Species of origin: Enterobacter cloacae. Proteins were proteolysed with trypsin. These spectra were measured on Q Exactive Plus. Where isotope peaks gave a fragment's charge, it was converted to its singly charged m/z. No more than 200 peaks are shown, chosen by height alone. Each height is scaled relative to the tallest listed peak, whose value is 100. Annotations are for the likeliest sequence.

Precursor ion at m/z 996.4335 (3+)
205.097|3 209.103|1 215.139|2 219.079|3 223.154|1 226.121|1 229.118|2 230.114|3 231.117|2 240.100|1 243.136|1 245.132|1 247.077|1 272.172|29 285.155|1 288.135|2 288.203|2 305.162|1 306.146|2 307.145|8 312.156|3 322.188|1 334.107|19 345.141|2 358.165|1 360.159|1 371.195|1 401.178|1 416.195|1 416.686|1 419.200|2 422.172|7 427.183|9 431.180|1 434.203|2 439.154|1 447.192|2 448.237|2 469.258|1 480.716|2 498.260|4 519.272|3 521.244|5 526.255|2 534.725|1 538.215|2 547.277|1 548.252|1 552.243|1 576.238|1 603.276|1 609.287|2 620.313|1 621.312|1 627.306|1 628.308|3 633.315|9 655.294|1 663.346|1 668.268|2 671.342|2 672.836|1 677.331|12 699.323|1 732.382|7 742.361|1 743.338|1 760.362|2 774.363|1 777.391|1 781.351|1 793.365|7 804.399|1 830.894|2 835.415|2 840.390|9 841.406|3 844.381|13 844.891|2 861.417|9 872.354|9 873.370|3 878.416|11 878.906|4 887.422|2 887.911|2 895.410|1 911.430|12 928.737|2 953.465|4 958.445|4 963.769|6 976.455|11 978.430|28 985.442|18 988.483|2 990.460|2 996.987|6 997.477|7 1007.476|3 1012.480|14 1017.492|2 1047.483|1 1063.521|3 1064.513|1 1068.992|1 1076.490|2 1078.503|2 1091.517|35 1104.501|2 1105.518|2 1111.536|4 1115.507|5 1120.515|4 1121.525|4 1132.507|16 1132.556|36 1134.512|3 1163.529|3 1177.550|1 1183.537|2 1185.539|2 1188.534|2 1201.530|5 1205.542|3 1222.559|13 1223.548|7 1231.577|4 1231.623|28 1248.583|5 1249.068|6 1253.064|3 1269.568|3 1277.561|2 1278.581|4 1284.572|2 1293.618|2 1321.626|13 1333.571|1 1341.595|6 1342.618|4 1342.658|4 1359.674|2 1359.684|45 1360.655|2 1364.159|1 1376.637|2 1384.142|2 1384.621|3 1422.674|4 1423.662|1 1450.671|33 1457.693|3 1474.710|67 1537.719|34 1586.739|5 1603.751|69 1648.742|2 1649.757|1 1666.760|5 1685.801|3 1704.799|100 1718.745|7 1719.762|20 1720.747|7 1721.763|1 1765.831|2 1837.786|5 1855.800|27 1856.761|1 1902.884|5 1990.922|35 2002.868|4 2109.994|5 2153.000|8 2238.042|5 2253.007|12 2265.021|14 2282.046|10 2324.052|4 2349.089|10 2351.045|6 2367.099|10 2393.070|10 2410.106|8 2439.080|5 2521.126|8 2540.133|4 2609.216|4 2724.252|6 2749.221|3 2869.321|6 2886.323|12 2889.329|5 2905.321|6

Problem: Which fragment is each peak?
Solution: y(2) 288.203, y(3) 448.237, y(4) 519.272, y(5) 633.315, y(6) 732.382, y(8) 976.455, y(9) 1132.556, y(10) 1231.623, y(11) 1359.684, y(12) 1474.710, y(13) 1603.751, y(14) 1704.799, y(15) 1855.800, y(16) 2002.868, y(18) 2253.007, y(19) 2324.052, y(20) 2439.080, y(21)^2 1277.561, y(22)^2 1341.595, b(2) 205.097, b(3) 306.146, b(4) 434.203, b(8) 872.354, b(9) 985.442, b(10) 1132.507, y(8)-18 958.445, y(11)-17 1342.658, y(11)-18^2 671.342, y(12)-17 1457.693, y(13)-17 1586.739, y(15)-18 1837.786, b(3)-18 288.135, b(4)-18 416.195, int AH 209.103, int EV 229.118, int TQ 230.114, int VNA 285.155, int AHI 322.188, int TQD 345.141, int RDE 401.178, int AHIF 469.258

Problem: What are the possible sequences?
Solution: GFTQDDAHIFC[Trioxidation]TEDQVRDEVNAC[Carbamidomethyl]IR [0.90]

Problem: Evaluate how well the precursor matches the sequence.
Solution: The m/z should be 996.4347 in theory, so the error is -1.2 ppm.

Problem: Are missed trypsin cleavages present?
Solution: The peptide has 1, after R17.